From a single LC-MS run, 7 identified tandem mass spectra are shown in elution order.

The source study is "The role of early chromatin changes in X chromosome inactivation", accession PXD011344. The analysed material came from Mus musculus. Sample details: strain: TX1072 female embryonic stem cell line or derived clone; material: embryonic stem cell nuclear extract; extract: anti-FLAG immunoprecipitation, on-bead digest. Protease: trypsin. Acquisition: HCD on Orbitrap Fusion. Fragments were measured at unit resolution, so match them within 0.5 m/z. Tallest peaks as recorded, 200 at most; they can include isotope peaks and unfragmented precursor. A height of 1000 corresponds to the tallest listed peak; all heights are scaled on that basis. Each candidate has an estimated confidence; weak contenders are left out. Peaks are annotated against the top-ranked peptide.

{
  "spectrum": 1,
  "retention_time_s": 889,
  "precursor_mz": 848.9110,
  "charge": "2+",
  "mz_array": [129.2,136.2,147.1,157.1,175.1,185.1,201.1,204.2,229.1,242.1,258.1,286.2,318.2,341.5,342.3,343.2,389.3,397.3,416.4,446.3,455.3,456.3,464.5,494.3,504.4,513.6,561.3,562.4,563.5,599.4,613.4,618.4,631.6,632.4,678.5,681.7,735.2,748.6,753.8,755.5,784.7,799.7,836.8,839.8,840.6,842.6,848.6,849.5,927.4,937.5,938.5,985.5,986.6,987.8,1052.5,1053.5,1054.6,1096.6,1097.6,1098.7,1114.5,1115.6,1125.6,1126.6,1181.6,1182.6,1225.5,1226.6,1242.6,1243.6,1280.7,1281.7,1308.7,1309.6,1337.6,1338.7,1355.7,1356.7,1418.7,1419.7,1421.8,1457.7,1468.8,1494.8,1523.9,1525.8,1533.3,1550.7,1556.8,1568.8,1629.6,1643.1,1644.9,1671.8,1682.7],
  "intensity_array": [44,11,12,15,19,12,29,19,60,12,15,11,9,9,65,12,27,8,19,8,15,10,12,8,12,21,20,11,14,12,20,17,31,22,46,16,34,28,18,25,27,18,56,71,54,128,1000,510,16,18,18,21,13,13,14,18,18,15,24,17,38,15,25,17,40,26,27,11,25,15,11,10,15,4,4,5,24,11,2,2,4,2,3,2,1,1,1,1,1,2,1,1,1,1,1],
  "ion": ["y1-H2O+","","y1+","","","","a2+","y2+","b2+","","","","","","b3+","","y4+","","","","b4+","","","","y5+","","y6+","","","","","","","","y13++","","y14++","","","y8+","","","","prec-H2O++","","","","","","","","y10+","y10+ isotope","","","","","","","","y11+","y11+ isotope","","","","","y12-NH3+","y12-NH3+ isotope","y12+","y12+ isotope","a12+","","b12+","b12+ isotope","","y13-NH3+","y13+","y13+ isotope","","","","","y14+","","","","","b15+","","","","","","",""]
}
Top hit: DLLLQEDDGHGDGKGK
Confidence: very high
Chemical formula: C70H113N21O28
Calculated monoisotopic mass: 1695.8064 Da
Precursor error: +0.6 ppm
Bond coverage: 11 of 15
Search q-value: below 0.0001

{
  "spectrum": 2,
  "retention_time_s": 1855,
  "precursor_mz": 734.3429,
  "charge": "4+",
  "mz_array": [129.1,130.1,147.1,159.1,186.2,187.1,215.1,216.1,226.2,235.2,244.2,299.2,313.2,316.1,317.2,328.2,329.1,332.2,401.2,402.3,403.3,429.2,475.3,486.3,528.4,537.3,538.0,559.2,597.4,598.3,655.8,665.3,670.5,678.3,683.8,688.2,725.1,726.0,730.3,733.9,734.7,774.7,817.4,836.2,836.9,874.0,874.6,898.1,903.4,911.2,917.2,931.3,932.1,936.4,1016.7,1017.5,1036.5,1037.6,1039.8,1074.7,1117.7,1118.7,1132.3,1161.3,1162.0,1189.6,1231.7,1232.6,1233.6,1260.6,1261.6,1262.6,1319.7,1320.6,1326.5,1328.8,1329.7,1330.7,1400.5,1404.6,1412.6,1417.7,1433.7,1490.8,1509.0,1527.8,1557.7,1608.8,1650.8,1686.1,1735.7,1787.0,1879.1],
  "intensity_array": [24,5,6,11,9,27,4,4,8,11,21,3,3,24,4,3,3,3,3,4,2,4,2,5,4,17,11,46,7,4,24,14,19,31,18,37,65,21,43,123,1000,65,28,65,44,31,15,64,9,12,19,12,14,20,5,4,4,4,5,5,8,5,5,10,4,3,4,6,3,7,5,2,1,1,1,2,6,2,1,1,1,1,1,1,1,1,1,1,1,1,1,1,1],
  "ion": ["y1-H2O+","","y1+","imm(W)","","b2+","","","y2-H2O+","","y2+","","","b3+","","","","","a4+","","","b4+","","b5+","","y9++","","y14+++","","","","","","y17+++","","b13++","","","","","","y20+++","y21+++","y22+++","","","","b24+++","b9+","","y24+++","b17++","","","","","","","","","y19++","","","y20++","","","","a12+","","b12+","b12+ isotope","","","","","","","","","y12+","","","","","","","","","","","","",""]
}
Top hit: GEELGKSSDLEDNRSEDSVRPWTCPK
Confidence: very high
Chemical formula: C121H192N36O47S
Calculated monoisotopic mass: 2933.3461 Da
Precursor error: -1.2 ppm
Bond coverage: 13 of 25
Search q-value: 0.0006
Organism: Mus musculus

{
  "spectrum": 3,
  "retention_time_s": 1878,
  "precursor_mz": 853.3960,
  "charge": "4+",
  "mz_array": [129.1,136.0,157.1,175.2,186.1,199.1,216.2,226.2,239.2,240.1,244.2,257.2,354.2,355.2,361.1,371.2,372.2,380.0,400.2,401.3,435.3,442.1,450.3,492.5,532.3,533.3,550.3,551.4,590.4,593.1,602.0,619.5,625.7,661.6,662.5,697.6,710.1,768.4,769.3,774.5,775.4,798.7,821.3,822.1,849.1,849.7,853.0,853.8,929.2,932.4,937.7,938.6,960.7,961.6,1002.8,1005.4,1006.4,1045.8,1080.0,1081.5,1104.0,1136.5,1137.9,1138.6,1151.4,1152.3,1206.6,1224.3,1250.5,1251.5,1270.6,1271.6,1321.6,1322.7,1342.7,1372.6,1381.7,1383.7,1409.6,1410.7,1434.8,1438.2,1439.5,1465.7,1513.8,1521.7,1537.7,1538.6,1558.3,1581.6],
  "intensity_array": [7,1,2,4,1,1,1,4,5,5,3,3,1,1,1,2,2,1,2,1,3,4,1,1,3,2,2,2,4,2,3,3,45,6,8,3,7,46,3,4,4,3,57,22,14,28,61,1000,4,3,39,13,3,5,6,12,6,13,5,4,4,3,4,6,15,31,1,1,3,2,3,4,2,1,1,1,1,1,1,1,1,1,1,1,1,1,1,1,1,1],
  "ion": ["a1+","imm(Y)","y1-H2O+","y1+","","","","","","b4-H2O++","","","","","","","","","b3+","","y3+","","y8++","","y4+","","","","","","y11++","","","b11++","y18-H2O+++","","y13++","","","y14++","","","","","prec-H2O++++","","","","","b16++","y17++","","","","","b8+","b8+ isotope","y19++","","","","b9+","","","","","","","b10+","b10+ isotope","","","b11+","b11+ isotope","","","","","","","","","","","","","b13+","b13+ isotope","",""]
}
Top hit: RGWPETYDMNASEPKTESETTTPGGRPPYR
Confidence: very high
Chemical formula: C146H220N42O51S
Calculated monoisotopic mass: 3409.5633 Da
Precursor error: -2.5 ppm
Bond coverage: 13 of 29
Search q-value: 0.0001
Organism: Mus musculus

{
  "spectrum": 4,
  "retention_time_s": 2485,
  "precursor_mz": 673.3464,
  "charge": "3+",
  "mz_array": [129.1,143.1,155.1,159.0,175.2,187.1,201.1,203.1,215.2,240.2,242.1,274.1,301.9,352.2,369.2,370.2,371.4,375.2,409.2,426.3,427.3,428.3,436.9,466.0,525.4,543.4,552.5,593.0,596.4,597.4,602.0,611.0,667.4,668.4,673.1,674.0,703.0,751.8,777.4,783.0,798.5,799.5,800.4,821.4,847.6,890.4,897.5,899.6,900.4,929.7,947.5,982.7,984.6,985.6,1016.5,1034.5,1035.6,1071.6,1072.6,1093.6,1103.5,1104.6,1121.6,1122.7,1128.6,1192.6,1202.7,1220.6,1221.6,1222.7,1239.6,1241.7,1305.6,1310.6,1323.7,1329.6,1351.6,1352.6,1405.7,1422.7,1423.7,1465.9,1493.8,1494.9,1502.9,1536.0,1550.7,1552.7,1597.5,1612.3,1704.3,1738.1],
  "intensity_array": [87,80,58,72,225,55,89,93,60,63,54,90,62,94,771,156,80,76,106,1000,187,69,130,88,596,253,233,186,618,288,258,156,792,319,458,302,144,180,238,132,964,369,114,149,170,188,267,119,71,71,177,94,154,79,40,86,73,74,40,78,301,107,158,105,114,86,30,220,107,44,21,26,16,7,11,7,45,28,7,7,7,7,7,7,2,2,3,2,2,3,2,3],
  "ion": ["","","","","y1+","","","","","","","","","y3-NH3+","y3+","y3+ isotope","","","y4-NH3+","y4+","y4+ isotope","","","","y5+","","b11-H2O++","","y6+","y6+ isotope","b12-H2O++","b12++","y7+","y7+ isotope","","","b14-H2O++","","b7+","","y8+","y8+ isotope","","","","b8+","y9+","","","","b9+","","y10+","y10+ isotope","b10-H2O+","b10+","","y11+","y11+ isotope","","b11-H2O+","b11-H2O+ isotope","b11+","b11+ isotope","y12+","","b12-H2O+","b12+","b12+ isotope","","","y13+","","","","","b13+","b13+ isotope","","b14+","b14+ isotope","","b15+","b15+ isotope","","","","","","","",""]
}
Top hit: FRSQNGSLGSSVMAAVGPPR
Confidence: very high
Chemical formula: C85H140N28O27S
Calculated monoisotopic mass: 2017.0163 Da
Precursor error: +0.5 ppm
Bond coverage: 12 of 19
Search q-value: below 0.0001
Organism: Mus musculus

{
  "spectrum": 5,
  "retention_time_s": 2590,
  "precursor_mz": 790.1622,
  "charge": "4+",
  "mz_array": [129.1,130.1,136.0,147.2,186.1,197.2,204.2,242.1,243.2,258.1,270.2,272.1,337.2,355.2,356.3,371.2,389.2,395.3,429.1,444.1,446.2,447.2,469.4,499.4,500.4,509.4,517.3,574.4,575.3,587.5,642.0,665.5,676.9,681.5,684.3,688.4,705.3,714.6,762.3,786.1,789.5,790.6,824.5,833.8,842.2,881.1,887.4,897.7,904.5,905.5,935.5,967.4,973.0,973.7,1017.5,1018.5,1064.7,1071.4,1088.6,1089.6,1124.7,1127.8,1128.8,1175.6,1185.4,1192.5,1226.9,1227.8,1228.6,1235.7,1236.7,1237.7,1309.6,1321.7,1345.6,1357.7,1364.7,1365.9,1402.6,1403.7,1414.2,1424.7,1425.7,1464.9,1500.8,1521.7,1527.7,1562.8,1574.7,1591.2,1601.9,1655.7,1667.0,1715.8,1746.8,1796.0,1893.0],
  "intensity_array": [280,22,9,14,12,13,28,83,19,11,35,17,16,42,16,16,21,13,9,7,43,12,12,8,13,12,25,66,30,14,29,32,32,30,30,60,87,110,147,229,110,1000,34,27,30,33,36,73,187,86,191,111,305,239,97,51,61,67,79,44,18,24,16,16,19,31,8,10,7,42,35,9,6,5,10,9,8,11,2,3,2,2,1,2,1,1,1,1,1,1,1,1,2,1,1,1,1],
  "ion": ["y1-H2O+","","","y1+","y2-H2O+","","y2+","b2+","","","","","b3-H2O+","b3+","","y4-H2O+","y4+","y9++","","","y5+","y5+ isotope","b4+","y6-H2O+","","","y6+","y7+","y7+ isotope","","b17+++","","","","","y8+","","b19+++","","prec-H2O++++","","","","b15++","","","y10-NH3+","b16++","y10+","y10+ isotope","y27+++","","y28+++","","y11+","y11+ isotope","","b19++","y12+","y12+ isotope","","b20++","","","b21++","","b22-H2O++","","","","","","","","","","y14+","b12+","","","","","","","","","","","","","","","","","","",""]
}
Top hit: IKINGLENRVEVGKDQEFAIDTNGAGGQGK
Confidence: very high
Chemical formula: C134H221N41O47
Calculated monoisotopic mass: 3156.6164 Da
Precursor error: +1.1 ppm
Bond coverage: 18 of 29
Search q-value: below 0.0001
Organism: Mus musculus

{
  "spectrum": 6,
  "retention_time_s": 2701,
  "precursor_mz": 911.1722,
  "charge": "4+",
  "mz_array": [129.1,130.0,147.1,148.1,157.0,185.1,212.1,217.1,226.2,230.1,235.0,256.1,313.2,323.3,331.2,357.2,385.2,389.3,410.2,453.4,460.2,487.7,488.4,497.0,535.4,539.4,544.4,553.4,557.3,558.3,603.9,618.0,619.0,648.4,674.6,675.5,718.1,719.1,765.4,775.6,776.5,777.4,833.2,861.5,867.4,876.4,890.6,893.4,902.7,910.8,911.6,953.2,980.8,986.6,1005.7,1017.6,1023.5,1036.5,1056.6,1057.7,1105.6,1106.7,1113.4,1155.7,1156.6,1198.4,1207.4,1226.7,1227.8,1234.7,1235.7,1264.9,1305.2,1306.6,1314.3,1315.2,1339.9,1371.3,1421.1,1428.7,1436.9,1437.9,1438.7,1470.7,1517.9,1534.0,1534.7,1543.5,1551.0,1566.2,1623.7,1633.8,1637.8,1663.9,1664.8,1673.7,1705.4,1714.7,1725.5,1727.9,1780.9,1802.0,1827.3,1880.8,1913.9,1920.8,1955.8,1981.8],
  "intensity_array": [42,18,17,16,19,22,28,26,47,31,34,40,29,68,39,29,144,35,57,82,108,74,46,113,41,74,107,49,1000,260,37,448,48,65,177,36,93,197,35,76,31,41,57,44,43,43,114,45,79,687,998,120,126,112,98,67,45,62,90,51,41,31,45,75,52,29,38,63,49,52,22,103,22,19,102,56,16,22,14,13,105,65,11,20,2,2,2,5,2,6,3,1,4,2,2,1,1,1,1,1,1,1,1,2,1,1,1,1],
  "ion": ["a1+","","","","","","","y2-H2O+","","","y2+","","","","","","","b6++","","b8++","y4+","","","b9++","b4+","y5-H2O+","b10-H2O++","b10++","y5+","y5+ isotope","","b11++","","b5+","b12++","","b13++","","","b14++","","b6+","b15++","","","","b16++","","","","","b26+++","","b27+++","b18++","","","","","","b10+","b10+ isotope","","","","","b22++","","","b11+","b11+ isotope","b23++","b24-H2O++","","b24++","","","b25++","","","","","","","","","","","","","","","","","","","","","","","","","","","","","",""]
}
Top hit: RQLHIEGASLELSDDDTESKTSDVNDTQPPQSE
Confidence: very high
Chemical formula: C148H237N43O64
Calculated monoisotopic mass: 3640.6613 Da
Precursor error: -0.4 ppm
Bond coverage: 22 of 32
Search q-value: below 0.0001
Organism: Mus musculus

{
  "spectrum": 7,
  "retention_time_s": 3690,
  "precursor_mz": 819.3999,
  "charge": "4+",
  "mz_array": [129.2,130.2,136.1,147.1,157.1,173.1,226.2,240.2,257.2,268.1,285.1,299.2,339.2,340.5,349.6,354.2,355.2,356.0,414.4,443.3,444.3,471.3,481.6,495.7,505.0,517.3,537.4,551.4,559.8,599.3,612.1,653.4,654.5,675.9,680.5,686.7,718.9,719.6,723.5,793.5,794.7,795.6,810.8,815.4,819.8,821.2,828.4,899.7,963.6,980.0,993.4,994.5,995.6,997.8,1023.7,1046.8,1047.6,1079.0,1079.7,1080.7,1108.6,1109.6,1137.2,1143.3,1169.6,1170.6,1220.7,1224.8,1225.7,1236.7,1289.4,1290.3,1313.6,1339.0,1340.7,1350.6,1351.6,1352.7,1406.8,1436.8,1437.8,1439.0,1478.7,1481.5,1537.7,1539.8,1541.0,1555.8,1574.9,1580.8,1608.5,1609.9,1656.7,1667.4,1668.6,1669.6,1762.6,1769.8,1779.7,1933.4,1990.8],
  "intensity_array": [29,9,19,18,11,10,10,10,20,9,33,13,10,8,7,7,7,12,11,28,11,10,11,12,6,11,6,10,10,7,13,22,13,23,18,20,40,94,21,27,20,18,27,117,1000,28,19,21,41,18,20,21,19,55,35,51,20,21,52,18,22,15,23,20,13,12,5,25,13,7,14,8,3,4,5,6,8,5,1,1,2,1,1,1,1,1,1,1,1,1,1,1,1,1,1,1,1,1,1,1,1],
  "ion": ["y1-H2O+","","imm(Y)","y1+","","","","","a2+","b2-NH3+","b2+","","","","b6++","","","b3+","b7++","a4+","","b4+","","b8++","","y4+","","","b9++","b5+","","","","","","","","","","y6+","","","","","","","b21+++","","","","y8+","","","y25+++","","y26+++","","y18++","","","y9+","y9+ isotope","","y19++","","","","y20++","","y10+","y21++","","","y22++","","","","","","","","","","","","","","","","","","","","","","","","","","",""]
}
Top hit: HFADKVEYQCEGFLEKNKDTVFEEQIK
Confidence: very high
Chemical formula: C147H220N36O47S
Calculated monoisotopic mass: 3273.5652 Da
Precursor error: +1.6 ppm
Bond coverage: 15 of 26
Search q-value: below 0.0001
Organism: Mus musculus